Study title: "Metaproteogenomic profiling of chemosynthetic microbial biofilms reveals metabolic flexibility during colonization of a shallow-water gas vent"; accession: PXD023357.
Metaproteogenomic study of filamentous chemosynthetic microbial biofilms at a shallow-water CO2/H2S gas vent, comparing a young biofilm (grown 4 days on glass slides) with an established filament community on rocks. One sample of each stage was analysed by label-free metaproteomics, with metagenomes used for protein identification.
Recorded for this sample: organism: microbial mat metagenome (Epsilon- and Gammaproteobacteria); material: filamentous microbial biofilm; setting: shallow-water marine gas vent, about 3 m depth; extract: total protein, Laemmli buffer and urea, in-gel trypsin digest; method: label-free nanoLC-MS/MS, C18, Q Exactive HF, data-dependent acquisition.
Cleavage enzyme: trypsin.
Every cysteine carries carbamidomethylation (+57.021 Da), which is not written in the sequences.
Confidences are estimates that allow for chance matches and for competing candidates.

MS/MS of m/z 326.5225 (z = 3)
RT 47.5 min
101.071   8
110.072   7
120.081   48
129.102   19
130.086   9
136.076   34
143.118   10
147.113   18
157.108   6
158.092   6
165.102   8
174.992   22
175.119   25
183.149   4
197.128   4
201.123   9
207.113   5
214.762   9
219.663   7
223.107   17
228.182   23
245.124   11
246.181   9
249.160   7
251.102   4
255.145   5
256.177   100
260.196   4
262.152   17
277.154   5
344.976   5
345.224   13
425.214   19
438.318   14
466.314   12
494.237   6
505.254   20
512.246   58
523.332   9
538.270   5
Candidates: {"RVPISYSR": 0.99}
Modifications: none
Formula: C43H72N14O12
Calculated mass: 976.5454 Da
Precursor mass error: +0.3 ppm
Share of listed intensity explained: 67%
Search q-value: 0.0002
Order taken from the database: R1-V2, P3-I4
Matched peaks: b2-NH3++ (120.081), Y immonium (136.076), y1-H2O+ (157.108), y1-NH3+ (158.092), y1+ (175.119), int VP (197.128), int IS (201.123), int SY-CO (223.107), a2+ (228.182), y2-NH3+ (245.124), int SY (251.102), b2+ (256.177), y2+ (262.152), y3+ (425.214), a4+ (438.318), b4+ (466.314), y4-H2O+ (494.237), y4+ (512.246)